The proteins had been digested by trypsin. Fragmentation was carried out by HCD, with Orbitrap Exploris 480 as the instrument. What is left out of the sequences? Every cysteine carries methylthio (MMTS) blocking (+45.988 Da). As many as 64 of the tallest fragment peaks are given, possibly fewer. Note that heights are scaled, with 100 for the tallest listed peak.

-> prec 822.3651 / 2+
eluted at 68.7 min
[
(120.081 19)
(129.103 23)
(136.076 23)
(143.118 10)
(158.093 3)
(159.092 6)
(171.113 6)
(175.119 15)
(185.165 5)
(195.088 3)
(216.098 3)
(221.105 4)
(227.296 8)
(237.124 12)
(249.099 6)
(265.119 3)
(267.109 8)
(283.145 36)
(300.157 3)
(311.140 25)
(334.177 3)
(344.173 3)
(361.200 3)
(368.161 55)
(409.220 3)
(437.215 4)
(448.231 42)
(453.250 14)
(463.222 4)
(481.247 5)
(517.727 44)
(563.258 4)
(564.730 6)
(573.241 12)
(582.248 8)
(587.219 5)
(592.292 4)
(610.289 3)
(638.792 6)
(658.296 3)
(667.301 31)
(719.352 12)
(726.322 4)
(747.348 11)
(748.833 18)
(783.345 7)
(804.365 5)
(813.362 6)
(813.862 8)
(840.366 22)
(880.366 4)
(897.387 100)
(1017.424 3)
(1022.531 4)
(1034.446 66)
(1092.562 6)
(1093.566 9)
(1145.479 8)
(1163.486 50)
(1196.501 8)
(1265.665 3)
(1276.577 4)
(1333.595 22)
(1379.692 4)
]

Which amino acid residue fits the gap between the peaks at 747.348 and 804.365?
Spacing 57.017 -> glycine (G), residue mass 57.021.

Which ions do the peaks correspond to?
F immonium (120.081); Y immonium (136.076); int(GI-28) (143.118); y1-17 (158.093); W immonium (159.092); int(GI) (171.113); y1 (175.119); int(HG) (195.088); int(EH-18) (249.099); int(EH) (267.109); a2 (283.145); int(GIE) (300.157); b2 (311.140); int(YGI) (334.177); y2-17 (344.173); y2 (361.200); b3 (368.161); int(GIEH) (437.215); y3 (448.231); a4 (453.250); int(YGIE) (463.222); b4 (481.247); y9^2 (517.727); y4 (563.258); y10-18^2 (573.241); y10^2 (582.248); b5 (610.289); y11^2 (638.792); y12-18^2 (658.296); y12^2 (667.301); a6 (719.352); y5 (726.322); b6 (747.348); y13^2 (748.833); y6 (783.345); b7 (804.365); precursor-18^2 (813.362); precursor-17^2 (813.862); y7 (840.366); y8-17 (880.366); y8 (897.387); y9-17 (1017.424); y9 (1034.446); y10-18 (1145.479); y10 (1163.486); b11 (1196.501); y11 (1276.577); y12 (1333.595)

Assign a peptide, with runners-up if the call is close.
FYGIEHGGGYDSWR
Assignment confidence: 0.99

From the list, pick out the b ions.
b2, b3, b4, b5, b6, b7 and b11.

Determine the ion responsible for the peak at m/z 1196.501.
At m/z 1196.501 the ion is b11, which denotes the first 11 residues (FYGIEHGGGYD), charge 1+.

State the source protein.
Acetyl-CoA carboxylase 1 (ACC1, Q38970), residues 394 to 407 (not unique: other genes encoding it, 3).

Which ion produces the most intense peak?
The signal at m/z 897.387 is annotated y8: the last 8 residues (GGGYDSWR), charge 1+.